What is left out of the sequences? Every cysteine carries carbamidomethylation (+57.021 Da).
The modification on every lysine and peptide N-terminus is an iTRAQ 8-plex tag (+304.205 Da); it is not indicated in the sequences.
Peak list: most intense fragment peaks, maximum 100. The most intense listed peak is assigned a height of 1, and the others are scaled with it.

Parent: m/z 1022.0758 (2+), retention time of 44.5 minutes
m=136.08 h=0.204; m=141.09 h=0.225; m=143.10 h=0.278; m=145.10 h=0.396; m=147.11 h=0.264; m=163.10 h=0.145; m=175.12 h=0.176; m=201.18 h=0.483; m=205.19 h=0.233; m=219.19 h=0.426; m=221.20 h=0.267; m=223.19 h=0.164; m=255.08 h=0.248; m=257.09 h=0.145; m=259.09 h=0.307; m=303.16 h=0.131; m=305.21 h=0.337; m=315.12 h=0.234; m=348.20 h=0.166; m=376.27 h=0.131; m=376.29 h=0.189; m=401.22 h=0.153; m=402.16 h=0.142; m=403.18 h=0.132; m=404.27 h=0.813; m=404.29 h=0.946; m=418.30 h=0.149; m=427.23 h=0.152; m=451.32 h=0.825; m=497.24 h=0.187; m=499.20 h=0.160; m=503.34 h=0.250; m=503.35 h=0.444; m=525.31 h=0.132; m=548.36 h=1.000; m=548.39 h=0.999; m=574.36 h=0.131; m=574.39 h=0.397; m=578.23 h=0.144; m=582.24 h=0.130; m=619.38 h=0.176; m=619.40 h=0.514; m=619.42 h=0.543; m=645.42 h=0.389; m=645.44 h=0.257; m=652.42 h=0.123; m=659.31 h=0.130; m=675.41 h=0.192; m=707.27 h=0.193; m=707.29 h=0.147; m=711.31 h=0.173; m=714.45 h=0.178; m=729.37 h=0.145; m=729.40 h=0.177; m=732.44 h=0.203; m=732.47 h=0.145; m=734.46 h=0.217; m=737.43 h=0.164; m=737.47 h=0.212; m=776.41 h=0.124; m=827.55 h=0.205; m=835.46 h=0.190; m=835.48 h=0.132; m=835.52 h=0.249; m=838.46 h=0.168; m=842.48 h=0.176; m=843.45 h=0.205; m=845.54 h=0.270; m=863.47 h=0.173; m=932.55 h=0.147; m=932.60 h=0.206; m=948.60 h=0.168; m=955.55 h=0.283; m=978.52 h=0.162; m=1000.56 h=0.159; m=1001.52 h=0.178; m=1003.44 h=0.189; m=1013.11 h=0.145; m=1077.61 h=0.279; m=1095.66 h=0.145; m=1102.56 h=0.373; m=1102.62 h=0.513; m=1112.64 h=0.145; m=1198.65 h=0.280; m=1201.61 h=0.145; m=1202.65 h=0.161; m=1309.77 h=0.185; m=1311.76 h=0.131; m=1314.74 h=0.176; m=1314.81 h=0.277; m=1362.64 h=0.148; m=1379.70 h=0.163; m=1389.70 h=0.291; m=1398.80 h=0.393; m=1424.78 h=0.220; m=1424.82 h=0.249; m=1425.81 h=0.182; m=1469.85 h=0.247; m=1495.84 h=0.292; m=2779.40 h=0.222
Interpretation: VVAASLSYLTDAPK
Match probability: 99%
Could also be: nothing close
Modifications: only the fixed ones
Formula: C79[13C]14H155N21[15N]2O27
Matched intensity: 29%
Bonds covered: 11 of 13
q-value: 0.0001
Stretches of unproven order: S7-L9
Peak annotations: 548.36 (y2); 404.29 (b1); 451.32 (y1); 619.40 (y3); 503.35 (b2); 574.39 (b3); 1398.80 (y10); 645.42 (b4); 1495.84 (b12); 1198.65 (y8); 1077.61 (b8-H2O); 845.54 (b6); 1424.78 (b11); 136.08 (immonium Y); 376.29 (a1); 1309.77 (b10); 714.45 (b5-H2O); 1013.11 (precursor-H2O++); 835.48 (y5); 1311.76 (y9)

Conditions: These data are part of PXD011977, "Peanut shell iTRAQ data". Source species: Arachis hypogaea. Conditions of this sample: run type: fraction series; material: shell; extract: high-pH reversed-phase peptide fraction; itraq channels: mixed treatment conditions. The protein sample was treated with trypsin for digestion. Spectra from TripleTOF 5600.